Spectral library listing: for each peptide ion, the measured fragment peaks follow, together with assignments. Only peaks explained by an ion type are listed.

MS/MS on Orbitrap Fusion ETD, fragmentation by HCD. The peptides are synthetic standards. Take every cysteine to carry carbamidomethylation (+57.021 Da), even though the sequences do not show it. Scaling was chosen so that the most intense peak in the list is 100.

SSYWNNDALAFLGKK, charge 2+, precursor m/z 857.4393
120.080|12 (immonium F)
129.101|44 (y1-H2O)
136.076|100 (immonium Y)
147.112|33 (y1)
159.092|76 (immonium W)
186.124|13 (internal GK)
320.125|65 (b3-H2O)
322.152|14 (internal YW-CO)
332.226|37 (y3)
338.134|13 (b3)
350.148|12 (internal YW)
445.310|32 (y4)
592.377|33 (y5)
663.422|51 (y6)
680.356|13 (y12-NH3²⁺)
688.871|15 (y12²⁺)
770.389|12 (y13²⁺)
776.496|31 (y7)
847.539|29 (y8)
848.406|45 (precursor-H2O²⁺)
848.925|73 (precursor-NH3²⁺)
849.416|71 (precursor-NH3²⁺+i)
849.905|11 (precursor-NH3²⁺+2i)
962.559|30 (y9)
1076.623|53 (y10)
1173.604|12 (y11-NH3)
1190.653|100 (y11)
1376.701|31 (y12)
P(correct): 90%

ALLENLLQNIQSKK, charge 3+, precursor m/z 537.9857
129.102|11 (y1-H2O)
147.113|6 (y1)
157.134|63 (a2)
185.128|30 (b2)
199.180|7 (internal LL-CO)
215.139|7 (internal LE-CO)
227.175|4 (internal LL)
243.134|7 (internal LE)
244.092|5 (internal EN)
298.212|2 (b3)
341.219|2 (internal NLL)
357.177|13 (internal LEN)
362.241|4 (y3)
470.262|9 (internal LLEN)
479.788|6 (y8²⁺)
490.297|5 (y4)
536.330|4 (y9²⁺)
593.352|27 (y10²⁺)
648.866|9 (y11-H2O²⁺)
657.873|35 (y11²⁺)
705.903|5 (y12-NH3²⁺)
714.414|100 (y12²⁺)
717.431|9 (y6)
770.957|4 (y13²⁺)
771.451|6 (y13²⁺+i)
828.460|6 (y7-NH3)
845.480|16 (y7)
958.571|16 (y8)
1071.655|2 (y9)
1185.689|5 (y10)
P(correct): 99%

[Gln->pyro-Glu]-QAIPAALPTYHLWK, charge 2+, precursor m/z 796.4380
129.102|3 (y1-H2O)
136.076|3 (immonium Y)
141.102|6 (internal PA-CO)
147.113|5 (y1)
169.097|15 (internal PA)
240.134|51 (internal PAA)
268.166|3 (a3)
333.193|7 (y2)
353.218|23 (internal AIPA)
365.221|3 (a4)
393.213|19 (b4)
436.255|5 (a5)
446.277|3 (y3)
464.250|37 (b5)
472.753|5 (y7²⁺)
499.230|6 (internal PTYH)
535.287|25 (b6)
583.338|6 (y4)
612.314|13 (internal PTYHL)
648.859|33 (y11²⁺)
746.397|3 (y5)
798.393|8 (internal PTYHLW)
847.445|3 (y6)
926.484|4 (y7-H2O)
944.498|100 (y7)
1057.585|22 (y8)
1128.619|18 (y9)
1199.654|8 (y10)
1296.713|11 (y11)
P(correct): 99%

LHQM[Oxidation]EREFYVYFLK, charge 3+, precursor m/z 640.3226
110.072|13 (immonium H)
120.081|32 (immonium F)
129.102|27 (y1-H2O)
130.086|19 (y1-NH3)
136.076|23 (immonium Y)
147.113|38 (y1)
223.156|19 (a2)
251.150|64 (b2)
260.197|21 (y2)
379.207|7 (b3)
407.265|8 (y3)
544.254|9 (b8²⁺)
570.332|7 (y4)
602.628|100 (y13³⁺)
618.989|27 (precursor-CH4SO³⁺)
625.785|36 (b9²⁺)
634.650|11 (precursor-NH3³⁺)
675.319|51 (b10²⁺)
738.879|7 (y11-CH4SO²⁺)
756.851|26 (b11²⁺)
770.876|10 (y11²⁺)
802.911|44 (y12-CH4SO²⁺)
825.909|6 (y12-H2O²⁺)
826.399|12 (y12-NH3²⁺)
830.386|10 (b12²⁺)
834.909|65 (y12²⁺)
903.442|9 (y13²⁺)
P(correct): 99%

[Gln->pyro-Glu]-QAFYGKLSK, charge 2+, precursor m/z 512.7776
120.081|78 (immonium F)
129.102|24 (y1-H2O)
130.086|11 (y1-NH3)
136.076|83 (immonium Y)
147.113|24 (y1)
155.081|7 (a2)
183.076|5 (b2)
186.124|10 (internal GK)
216.134|4 (y2-H2O)
234.145|28 (y2)
299.207|4 (internal GKL)
302.149|7 (a3)
330.145|14 (b3)
347.229|21 (y3)
348.207|29 (y6²⁺)
349.188|7 (internal YGK)
386.240|7 (internal GKLS)
421.742|32 (y7²⁺)
462.273|6 (internal YGKL)
465.213|8 (a4)
475.326|8 (y4)
493.209|6 (b4)
503.773|10 (precursor-H2O²⁺)
532.345|100 (y5)
550.228|7 (b5)
677.400|6 (y6-H2O)
695.409|55 (y6)
773.396|5 (b7-H2O)
791.408|13 (b7)
842.476|7 (y7)
843.492|4 (y7+i)
P(correct): 99%

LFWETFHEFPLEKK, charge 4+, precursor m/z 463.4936
110.071|8 (immonium H)
120.081|100 (immonium F)
129.102|26 (y1-H2O)
130.086|7 (y1-NH3)
147.113|12 (y1)
159.092|29 (immonium W)
233.165|55 (a2)
261.160|10 (b2)
275.208|18 (y2)
306.160|15 (internal FW-CO)
307.697|12 (y5²⁺)
334.155|8 (internal FW)
340.186|5 (internal PLE)
386.240|6 (y3-H2O)
404.251|8 (y3)
514.283|16 (y8²⁺)
517.335|8 (y4)
587.817|7 (y9²⁺)
614.387|31 (y5)
638.338|21 (y10²⁺)
693.856|22 (y11-H2O²⁺)
702.862|41 (y11²⁺)
761.455|11 (y6)
795.902|16 (y12²⁺)
890.500|10 (y7)
P(correct): 99%